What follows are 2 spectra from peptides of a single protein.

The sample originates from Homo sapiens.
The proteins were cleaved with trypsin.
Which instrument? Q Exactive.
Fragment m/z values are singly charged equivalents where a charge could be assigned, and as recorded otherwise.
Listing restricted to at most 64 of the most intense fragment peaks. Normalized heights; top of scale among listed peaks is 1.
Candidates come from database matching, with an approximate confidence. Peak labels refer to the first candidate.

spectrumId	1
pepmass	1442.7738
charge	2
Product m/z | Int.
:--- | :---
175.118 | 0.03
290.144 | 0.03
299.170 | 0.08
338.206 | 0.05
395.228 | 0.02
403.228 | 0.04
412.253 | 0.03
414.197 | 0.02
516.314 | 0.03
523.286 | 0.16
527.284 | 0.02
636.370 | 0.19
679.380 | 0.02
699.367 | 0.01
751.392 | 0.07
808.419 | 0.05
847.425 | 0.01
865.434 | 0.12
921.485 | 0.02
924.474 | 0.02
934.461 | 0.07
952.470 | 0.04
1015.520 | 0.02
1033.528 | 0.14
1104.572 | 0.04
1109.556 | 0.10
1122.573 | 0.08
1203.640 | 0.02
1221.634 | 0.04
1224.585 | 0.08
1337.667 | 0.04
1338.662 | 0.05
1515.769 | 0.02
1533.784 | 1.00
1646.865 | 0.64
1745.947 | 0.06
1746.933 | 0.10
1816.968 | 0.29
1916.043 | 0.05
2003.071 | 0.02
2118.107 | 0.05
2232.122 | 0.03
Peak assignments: y1 175.12; y2 290.14; LGQ internal 299.17; b3-NH3 338.21; b4-NH3 395.23; y3 403.23; b4 412.25; GQLD internal 414.20; y4 516.31; b5-NH3 523.29; b6-NH3 636.37; y5 679.38; b7-NH3 751.39; b8-NH3 808.42; b9-NH3 865.43; y7 921.49; b10-NH3 952.47; y9 1109.56; b12-NH3 1122.57; b13-NH3 1221.63; y10 1224.59; y11 1337.67; y11 iso1 1338.66; y13-H2O 1515.77; y13 1533.78; y14 1646.87; y15 1745.95; y16 1816.97; y17 1916.04; y18 2003.07; y21 2232.12
Suggested sequence: QILGQLDGGSVAVLPVIDSTNQYLLDR (99%)

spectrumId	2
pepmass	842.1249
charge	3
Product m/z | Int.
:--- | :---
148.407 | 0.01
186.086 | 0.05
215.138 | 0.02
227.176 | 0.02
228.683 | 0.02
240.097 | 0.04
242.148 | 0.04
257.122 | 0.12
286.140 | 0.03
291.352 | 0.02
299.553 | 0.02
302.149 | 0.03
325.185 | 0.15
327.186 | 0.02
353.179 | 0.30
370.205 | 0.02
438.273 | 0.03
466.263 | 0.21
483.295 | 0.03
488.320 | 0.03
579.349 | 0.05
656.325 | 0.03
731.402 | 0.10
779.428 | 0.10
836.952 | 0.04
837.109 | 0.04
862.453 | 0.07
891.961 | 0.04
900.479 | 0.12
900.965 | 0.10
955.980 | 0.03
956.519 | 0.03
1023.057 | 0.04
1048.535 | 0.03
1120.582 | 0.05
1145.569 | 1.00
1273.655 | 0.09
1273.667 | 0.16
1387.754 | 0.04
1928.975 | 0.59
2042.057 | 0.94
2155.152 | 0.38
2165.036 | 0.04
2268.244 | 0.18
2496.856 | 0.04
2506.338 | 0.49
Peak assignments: b2 186.09; LL internal 227.18; b3-NH3 240.10; GAL internal 242.15; b3 257.12; DGI internal 286.14; b4-NH3 353.18; b4 370.21; b5-NH3 466.26; b5 483.30; y4 488.32; b6-NH3 579.35; y7 731.40; y8 862.45; y16-NH3²⁺ 891.96; y16²⁺ 900.48; y17-H2O²⁺ 955.98; y9 1048.54; b11-H2O 1120.58; y10 1145.57; y11 1273.67; y17 1928.98; y18 2042.06; y19 2155.15; y20 2268.24
Suggested sequence: QGALLLEQDGIIKPWMGGEISLR (99%)

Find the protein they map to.
Bifunctional ligase/repressor BirA (birA, P06709, Escherichia coli).

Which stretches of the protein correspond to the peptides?
QILGQLDGGSVAVLPVIDSTNQYLLDR (71-97), QGALLLEQDGIIKPWMGGEISLR (295-317).

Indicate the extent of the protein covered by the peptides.
Residues covered: 50; residues in the protein: 321; coverage: 16%.